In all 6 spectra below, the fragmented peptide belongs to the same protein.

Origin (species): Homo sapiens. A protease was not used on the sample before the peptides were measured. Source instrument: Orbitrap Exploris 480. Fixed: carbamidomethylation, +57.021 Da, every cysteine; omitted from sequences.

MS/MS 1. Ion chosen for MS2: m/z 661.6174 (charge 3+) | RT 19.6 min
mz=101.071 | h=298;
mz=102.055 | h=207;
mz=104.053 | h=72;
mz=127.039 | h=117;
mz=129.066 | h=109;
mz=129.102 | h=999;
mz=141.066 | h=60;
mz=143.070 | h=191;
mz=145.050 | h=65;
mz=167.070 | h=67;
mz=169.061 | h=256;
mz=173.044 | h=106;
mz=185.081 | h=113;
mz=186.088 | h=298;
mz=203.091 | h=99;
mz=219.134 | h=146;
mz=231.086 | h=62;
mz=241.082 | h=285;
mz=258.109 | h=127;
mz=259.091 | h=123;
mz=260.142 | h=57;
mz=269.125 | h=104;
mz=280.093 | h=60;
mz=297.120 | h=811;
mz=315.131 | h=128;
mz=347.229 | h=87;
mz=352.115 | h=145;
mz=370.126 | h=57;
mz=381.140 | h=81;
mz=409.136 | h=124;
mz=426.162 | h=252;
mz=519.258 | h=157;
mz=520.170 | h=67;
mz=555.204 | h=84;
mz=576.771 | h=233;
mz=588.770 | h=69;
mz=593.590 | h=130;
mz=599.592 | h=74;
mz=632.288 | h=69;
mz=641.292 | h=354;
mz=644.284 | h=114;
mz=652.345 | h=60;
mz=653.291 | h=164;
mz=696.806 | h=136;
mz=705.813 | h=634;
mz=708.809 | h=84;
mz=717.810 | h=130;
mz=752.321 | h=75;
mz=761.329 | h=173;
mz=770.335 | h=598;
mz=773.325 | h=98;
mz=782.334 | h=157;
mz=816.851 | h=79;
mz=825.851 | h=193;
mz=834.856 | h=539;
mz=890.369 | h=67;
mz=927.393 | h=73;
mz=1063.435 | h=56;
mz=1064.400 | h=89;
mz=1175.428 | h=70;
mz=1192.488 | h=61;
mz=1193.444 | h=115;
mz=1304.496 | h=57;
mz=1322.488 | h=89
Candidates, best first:
- EGQEEEEDNRDSSMKLS (99%)
Fragment ions:
Imm-Q: 101.07
a1: 102.06
Imm-M: 104.05
b2-H2O: 169.06
int(GQ): 186.09
y2: 219.13
int(EE-H2O): 241.08
int(QE): 258.11
int(EE): 259.09
int(MK): 260.14
b3-H2O: 297.12
b3: 315.13
y3: 347.23
b4-H2O: 426.16
y9(2+): 519.26
b5-H2O: 555.20
y10(2+): 576.77
y15(3+): 599.59
y11-H2O(2+): 632.29
y11(2+): 641.29
y12-H2O(2+): 696.81
y12(2+): 705.81
y13-H2O(2+): 761.33
y13(2+): 770.34
y14-H2O(2+): 825.85
y14(2+): 834.86
y15-NH3(2+): 890.37
y16(2+): 927.39

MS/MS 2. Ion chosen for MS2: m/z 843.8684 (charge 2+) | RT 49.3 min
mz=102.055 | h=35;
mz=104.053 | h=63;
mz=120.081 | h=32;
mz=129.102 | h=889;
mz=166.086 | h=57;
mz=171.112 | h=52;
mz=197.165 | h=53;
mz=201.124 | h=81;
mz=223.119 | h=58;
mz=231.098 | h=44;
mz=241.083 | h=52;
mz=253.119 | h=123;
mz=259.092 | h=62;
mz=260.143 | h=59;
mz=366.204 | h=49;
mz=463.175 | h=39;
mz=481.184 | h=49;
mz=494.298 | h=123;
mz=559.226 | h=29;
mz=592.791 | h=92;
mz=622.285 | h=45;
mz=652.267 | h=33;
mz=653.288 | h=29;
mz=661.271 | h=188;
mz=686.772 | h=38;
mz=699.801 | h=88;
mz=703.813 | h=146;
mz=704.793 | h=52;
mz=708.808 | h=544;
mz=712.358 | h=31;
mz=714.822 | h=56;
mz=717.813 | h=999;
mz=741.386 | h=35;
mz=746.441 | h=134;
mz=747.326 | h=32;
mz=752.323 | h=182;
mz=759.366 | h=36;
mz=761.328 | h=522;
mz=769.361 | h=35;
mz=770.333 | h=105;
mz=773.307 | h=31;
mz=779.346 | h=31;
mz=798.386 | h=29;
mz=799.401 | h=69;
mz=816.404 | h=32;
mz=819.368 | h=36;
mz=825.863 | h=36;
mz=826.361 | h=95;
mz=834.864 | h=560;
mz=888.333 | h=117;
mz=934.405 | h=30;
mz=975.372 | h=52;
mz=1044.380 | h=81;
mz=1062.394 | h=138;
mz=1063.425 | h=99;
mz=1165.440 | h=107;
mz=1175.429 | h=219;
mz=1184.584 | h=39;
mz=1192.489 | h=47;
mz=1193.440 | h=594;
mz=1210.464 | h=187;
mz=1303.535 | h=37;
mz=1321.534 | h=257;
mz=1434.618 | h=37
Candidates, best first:
- EEEDNRDSSMKLSF (99%)
Fragment ions:
a1: 102.06
Imm-M: 104.05
Imm-F: 120.08
y1: 166.09
int(LS): 201.12
a2: 231.10
b2-H2O: 241.08
y2: 253.12
b2: 259.09
int(MK): 260.14
y3: 366.20
y4: 494.30
y10(2+): 592.79
b11-H2O(2+): 652.27
b11(2+): 661.27
b12-H2O(2+): 708.81
y12(2+): 714.82
b12(2+): 717.81
b13-H2O(2+): 752.32
b13(2+): 761.33
b6: 773.31
y13(2+): 779.35
y7: 799.40
precursor-H2O(2+): 834.86
b7: 888.33
b8: 975.37
b9-H2O: 1044.38
b9: 1062.39
a10: 1165.44
b10-H2O: 1175.43
y10: 1184.58
b10: 1193.44
b11-H2O: 1303.54
b11: 1321.53
b12: 1434.62

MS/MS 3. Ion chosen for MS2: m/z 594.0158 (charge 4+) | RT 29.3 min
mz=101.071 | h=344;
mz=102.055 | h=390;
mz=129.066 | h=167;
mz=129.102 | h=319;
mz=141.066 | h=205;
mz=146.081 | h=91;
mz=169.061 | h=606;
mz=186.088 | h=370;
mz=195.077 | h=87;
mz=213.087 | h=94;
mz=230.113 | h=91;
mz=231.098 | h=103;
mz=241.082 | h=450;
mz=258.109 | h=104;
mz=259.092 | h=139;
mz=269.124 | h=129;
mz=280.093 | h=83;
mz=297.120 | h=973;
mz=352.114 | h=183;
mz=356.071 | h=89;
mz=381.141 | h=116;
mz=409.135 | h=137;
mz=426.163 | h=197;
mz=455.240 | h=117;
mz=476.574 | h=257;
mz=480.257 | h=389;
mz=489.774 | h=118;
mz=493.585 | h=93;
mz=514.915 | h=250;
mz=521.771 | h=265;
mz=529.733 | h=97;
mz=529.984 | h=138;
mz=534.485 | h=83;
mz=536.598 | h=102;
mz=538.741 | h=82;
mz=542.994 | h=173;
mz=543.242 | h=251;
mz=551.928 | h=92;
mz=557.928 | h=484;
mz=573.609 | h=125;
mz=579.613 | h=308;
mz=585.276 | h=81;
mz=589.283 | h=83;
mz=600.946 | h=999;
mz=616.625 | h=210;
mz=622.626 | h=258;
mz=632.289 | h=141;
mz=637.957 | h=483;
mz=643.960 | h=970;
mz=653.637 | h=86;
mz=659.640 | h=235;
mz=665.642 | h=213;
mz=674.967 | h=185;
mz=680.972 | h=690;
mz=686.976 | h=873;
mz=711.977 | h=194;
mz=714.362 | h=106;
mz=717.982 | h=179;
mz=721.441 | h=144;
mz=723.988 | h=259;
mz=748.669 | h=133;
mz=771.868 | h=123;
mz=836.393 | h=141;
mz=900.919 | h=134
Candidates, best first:
- EGQEEEEDNRDSSM(ox)KLSFRA (99%)
Fragment ions:
Imm-Q: 101.07
a1: 102.06
b2-H2O: 169.06
int(GQ): 186.09
int(QE-CO): 230.11
int(EE-CO): 231.10
int(EE-H2O): 241.08
int(QE): 258.11
int(EE): 259.09
b3-H2O: 297.12
b4-H2O: 426.16
y12(3+): 476.57
y4: 480.26
y9-CH4SO(2+): 489.77
y13(3+): 514.92
y9(2+): 521.77
y14(3+): 557.93
y15(3+): 600.95
y16(3+): 643.96
y17(3+): 686.98
y12(2+): 714.36
y6: 721.44
y19(3+): 748.67
y13(2+): 771.87
y14(2+): 836.39
y15(2+): 900.92

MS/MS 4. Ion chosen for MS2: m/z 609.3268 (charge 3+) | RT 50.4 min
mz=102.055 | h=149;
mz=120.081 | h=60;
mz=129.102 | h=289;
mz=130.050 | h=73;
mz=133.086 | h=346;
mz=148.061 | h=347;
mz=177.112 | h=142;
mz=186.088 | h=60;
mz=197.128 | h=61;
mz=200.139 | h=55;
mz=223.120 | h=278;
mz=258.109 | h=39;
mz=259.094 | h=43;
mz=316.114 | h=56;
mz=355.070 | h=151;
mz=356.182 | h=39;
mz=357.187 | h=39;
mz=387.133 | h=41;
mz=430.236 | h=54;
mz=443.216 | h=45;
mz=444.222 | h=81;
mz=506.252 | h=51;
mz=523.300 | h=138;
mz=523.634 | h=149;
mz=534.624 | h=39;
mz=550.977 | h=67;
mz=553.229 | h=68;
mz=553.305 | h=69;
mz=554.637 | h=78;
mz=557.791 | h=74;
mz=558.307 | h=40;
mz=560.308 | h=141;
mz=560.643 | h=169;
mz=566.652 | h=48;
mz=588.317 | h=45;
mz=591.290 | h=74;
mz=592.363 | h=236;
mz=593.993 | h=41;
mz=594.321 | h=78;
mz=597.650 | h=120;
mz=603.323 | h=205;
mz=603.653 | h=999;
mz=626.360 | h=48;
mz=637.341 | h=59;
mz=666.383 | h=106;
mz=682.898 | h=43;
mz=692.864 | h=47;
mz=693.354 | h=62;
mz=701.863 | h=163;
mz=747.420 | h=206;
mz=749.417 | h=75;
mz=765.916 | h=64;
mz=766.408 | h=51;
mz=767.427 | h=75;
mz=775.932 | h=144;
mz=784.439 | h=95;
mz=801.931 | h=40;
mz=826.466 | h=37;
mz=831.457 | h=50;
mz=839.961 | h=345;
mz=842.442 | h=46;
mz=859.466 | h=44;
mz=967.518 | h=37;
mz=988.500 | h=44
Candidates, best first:
- (pyro)-QLAKELTAEKRLEGQE (99%)
Fragment ions:
Imm-E: 102.06
y1-H2O: 130.05
y1: 148.06
int(GQ): 186.09
a2: 197.13
int(AK): 200.14
y2-H2O: 258.11
y2-NH3: 259.09
y3-NH3: 316.11
y6-H2O(2+): 357.19
y7(2+): 430.24
y14(3+): 534.62
precursor-H2O(3+): 603.32
precursor-NH3(3+): 603.65
b11(2+): 626.36
y11(2+): 637.34
b6: 666.38
b12(2+): 682.90
y12-H2O(2+): 692.86
y12-NH3(2+): 693.35
y12(2+): 701.86
b13(2+): 747.42
b7-H2O: 749.42
y13(2+): 765.92
b7: 767.43
b14(2+): 775.93
b15(2+): 839.96
y7-NH3: 842.44
y7: 859.47
b9: 967.52
y8: 988.50

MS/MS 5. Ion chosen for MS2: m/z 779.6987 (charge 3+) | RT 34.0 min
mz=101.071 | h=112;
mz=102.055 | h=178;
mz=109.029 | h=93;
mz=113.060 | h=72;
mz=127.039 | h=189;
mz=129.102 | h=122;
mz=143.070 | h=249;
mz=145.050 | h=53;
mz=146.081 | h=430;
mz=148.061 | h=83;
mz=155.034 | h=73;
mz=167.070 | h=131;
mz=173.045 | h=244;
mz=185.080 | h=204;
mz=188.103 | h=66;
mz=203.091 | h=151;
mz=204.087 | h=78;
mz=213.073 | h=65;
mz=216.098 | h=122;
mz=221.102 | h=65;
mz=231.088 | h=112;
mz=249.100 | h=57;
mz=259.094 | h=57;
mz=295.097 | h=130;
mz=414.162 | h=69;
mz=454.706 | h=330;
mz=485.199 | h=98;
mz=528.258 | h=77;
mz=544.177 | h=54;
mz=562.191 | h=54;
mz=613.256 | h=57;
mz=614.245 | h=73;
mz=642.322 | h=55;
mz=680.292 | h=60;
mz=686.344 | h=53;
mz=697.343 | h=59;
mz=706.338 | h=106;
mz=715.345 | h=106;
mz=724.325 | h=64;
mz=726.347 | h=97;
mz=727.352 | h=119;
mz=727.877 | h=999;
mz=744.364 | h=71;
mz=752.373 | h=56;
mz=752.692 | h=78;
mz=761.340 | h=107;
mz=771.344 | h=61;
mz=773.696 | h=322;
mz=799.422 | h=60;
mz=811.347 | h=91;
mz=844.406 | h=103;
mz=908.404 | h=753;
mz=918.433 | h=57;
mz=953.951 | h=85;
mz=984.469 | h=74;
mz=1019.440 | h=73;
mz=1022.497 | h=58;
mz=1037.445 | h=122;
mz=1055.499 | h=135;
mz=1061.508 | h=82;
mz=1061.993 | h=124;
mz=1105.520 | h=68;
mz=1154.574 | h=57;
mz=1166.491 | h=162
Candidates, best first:
- QSSQAELKEAVEEPSSKDVM(ox)E (99%)
Fragment ions:
a1: 101.07
Imm-E: 102.06
y1: 148.06
a2: 188.10
b2: 216.10
int(EE): 259.09
y2: 295.10
b4-NH3: 414.16
y8(2+): 454.71
b5-NH3: 485.20
b10-NH3(2+): 528.26
b6-H2O: 613.26
b6-NH3: 614.25
b13-H2O(2+): 706.34
b13(2+): 715.35
y6: 724.33
b7-H2O: 726.35
precursor-H2O(3+): 773.70
y7: 811.35
y8-CH4SO: 844.41
y8: 908.40
y16(2+): 918.43
y17(2+): 953.95
b9-NH3: 984.47
y9-H2O: 1019.44
y9: 1037.45
b10-NH3: 1055.50
y19(2+): 1061.51
b11-NH3: 1154.57
y10: 1166.49

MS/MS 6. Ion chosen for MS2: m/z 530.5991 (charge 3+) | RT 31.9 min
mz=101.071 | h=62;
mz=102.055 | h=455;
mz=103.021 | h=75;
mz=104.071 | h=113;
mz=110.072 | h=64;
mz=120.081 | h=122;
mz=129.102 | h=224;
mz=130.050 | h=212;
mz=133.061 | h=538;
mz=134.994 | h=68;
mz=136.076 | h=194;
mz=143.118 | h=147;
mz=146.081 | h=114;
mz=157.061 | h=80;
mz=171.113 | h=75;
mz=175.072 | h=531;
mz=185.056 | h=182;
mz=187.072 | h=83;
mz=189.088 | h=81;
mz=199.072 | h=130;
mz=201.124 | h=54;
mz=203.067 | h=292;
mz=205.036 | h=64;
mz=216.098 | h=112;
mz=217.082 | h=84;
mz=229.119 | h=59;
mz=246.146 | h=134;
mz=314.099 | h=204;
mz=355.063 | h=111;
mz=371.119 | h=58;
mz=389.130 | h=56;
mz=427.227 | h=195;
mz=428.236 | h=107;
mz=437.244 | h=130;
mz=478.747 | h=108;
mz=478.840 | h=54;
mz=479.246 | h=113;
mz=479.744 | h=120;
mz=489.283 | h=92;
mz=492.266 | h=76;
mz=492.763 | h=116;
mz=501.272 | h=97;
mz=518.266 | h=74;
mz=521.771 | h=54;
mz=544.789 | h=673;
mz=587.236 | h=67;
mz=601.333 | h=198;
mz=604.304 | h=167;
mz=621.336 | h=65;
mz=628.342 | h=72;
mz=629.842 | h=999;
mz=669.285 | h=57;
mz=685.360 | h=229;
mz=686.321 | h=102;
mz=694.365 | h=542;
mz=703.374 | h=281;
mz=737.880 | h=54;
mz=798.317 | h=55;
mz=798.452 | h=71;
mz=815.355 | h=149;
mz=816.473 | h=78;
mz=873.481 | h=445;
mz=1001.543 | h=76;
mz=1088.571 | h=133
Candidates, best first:
- DSEGLSQGLVDREKG (99%)
Fragment ions:
Imm-Q: 101.07
Imm-E: 102.06
int(GL-CO): 143.12
int(GL): 171.11
a2: 175.07
b2-H2O: 185.06
int(EG): 187.07
int(SE-CO): 189.09
int(SE-H2O): 199.07
int(LS): 201.12
b2: 203.07
int(SQ): 216.10
int(SE): 217.08
b3-H2O: 314.10
b4-H2O: 371.12
b4: 389.13
y8-H2O(2+): 428.24
y8(2+): 437.24
y4: 489.28
y9-H2O(2+): 492.27
y9-NH3(2+): 492.76
y9(2+): 501.27
y10(2+): 544.79
y11(2+): 601.33
y5: 604.30
y12(2+): 629.84
y6-H2O: 685.36
y13(2+): 694.37
y6: 703.37
y14(2+): 737.88
y7-H2O: 798.45
y8: 873.48
y9: 1001.54
y10: 1088.57

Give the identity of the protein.
Chromogranin-A (CHGA, P10645).

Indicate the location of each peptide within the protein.
QSSQAELKEAVEEPSSKDVME (111-131), DSEGLSQGLVDREKG (202-216), QLAKELTAEKRLEGQE (347-362), EGQEEEEDNRDSSMKLS (359-375), EGQEEEEDNRDSSMKLSFRA (359-378), EEEDNRDSSMKLSF (363-376).

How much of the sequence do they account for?
covered=68; length=457 residues; coverage=15%